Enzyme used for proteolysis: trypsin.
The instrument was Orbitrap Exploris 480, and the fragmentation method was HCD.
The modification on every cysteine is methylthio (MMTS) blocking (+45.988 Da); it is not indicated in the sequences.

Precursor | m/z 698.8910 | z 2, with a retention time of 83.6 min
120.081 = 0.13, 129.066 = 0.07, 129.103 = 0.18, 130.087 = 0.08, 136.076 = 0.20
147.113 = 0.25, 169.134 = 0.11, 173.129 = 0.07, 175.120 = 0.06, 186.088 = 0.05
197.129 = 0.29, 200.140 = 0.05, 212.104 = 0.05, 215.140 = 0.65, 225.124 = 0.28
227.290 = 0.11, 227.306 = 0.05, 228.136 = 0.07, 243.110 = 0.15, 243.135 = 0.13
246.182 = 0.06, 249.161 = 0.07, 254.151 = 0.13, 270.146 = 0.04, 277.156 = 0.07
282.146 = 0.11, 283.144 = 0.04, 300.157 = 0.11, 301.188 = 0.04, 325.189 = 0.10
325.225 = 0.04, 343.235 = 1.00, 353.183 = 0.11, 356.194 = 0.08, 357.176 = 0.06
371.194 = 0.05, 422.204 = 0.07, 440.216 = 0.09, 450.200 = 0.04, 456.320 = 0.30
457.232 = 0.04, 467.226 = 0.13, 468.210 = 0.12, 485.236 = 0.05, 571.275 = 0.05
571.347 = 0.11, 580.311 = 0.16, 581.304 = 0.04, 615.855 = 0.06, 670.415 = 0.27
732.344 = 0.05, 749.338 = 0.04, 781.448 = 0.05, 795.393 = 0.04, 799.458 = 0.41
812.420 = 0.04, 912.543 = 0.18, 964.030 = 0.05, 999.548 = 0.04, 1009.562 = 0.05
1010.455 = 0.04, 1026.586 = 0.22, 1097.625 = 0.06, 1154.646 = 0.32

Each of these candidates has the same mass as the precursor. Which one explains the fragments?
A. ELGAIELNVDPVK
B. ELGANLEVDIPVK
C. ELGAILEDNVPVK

It is B, ELGANLEVDIPVK. The matched b and y ions number 9 for A, 15 for B and 9 for C.

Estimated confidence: 99%
Peaks accounted for:
129.07	int. GA
129.10	y1-H2O
130.09	y1-NH3
147.11	y1
169.13	int. PV-CO
186.09	int. AN
197.13	int. PV
200.14	int. NL-CO
215.14	a2
225.12	b2-H2O
228.14	int. NL
243.11	int. GAN
243.14	b2
246.18	y2
282.15	b3-H2O
300.16	b3
325.23	y3-H2O
343.24	y3
353.18	b4-H2O
356.19	int. LGAN
357.18	int. NLE
371.19	b4
456.32	y4
457.23	int. LEVD
467.23	b5-H2O
468.21	b5-NH3
485.24	b5
571.35	y5
580.31	b6-H2O
670.42	y6
781.45	y7-H2O
799.46	y7
912.54	y8
1009.56	y9-NH3
1026.59	y9
1097.63	y10
1154.65	y11